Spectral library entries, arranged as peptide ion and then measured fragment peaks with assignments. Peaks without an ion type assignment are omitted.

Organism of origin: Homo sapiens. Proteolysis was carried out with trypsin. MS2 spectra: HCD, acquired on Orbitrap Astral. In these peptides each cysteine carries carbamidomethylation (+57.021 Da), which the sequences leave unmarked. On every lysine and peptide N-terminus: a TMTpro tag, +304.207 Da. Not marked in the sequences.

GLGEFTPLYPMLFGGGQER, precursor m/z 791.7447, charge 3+
112.086[3] R-NH3 immonium,
120.081[40] F immonium,
136.075[36] Y immonium,
158.092[3] y1-NH3,
175.119[18] y1,
183.148[38] int. PL-CO,
186.088[4] int. GQ,
187.071[5] int. GE,
201.105[16] int. PM-CO,
211.143[33] int. PL,
229.099[21] int. PM,
258.109[3] int. QE,
261.125[4] int. YP,
305.215[6] tag ion,
312.190[3] int. TPL,
342.183[9] int. PML,
362.236[7] b1,
374.206[4] int. PLY,
447.322[4] a2,
475.320[16] b2,
489.250[6] int. PMLF,
532.342[10] b3,
546.262[5] y5,
603.283[28] y6,
633.390[7] a4,
661.380[58] b4,
750.351[38] y7,
780.456[9] a5,
808.450[26] b5,
863.437[20] y8,
881.501[7] a6,
891.493[23] b6-H2O,
909.498[40] b6,
994.480[7] y9,
1073.529[2] y10-H2O,
1074.504[6] y10-NH3,
1091.527[100] y10,
1119.632[8] b8,
1254.594[12] y11,
1282.702[3] b9,
1367.675[3] y12,
1464.731[8] y13,
1465.728[9] y13 M+1
Confidence: very high

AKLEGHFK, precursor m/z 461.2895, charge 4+
110.071[100] H immonium,
120.081[18] F immonium,
167.092[16] int. GH-CO,
195.087[7] int. GH,
305.215[20] tag ion,
376.249[15] b1,
396.736[8] y4²⁺,
404.782[20] b2²⁺,
433.309[16] y1-H2O,
451.320[53] y1,
452.254[5] y5-H2O²⁺,
456.789[6] parent-H2O⁴⁺,
525.843[40] b4²⁺,
554.354[79] b5²⁺,
598.388[56] y2,
622.880[6] b6²⁺,
735.444[6] y3,
792.464[4] y4,
921.508[7] y5
Confidence: very high

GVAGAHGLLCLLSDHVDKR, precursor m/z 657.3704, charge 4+
110.071[100] H immonium,
175.118[14] y1,
274.120[10] int. LC,
304.212[13] y2²⁺,
399.231[49] b6²⁺,
427.742[64] b7²⁺,
433.309[12] a2,
479.788[58] y5²⁺,
484.282[33] b8²⁺,
540.828[11] b9²⁺,
589.360[25] b4,
632.405[17] a5,
637.367[21] y8²⁺,
652.868[10] parent-H2O⁴⁺,
660.401[73] b5,
773.917[24] y10²⁺,
830.457[14] y11²⁺,
915.512[55] y13²⁺,
958.572[13] y5
Confidence: very high